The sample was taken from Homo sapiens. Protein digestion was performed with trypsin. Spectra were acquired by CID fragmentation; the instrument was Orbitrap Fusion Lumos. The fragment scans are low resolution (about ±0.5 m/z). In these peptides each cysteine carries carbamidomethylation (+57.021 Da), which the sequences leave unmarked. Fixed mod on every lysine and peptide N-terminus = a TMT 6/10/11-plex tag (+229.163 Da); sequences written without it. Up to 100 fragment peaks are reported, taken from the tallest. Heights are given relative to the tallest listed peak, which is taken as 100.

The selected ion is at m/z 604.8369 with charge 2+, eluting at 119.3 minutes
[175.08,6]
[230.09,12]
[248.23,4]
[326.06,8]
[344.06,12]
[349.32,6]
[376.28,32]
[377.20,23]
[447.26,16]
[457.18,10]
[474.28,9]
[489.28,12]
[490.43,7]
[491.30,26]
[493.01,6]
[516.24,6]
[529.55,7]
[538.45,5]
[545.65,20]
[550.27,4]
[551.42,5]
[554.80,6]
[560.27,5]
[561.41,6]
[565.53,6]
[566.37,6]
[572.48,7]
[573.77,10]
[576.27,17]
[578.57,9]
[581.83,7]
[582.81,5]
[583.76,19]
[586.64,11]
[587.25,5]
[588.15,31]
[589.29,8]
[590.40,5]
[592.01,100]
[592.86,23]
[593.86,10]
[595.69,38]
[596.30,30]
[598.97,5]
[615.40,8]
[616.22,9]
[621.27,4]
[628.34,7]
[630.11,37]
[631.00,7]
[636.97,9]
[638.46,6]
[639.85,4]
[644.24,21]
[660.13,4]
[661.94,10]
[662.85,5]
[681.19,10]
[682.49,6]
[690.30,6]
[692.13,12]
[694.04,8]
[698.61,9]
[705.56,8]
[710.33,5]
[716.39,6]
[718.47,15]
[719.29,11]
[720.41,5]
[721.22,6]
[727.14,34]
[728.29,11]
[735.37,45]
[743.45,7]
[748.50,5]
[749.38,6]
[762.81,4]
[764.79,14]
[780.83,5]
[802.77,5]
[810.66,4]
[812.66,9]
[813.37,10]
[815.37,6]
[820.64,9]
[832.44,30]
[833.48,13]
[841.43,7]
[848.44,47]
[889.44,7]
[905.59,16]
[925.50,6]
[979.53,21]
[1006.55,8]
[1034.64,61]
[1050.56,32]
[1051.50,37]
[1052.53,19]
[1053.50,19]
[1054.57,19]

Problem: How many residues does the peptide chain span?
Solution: A total of 8 residues.

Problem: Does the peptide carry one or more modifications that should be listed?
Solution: No.

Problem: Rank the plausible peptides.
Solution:
1. FNLMLGER, 0.98

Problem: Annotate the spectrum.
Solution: {"175.08": "y1", "718.47": "y6", "832.44": "y7", "377.20": "b1", "491.30": "b2", "735.37": "b4", "848.44": "b5", "905.59": "b6", "1034.64": "b7", "457.18": "y4-NH3", "815.37": "y7-NH3", "349.32": "a1", "576.27": "a3", "1006.55": "a7", "474.28": "y4 or b2-NH3", "595.69": "parent-H2O^2", "833.48": "y7 isotope"}

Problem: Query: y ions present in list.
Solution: y1, y6 and y7.

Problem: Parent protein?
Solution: Tubulin--tyrosine ligase (TTL, Q8NG68), residues 37 to 44.

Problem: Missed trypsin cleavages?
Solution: None.

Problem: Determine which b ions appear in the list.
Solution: b1, b2, b4, b5, b6 and b7.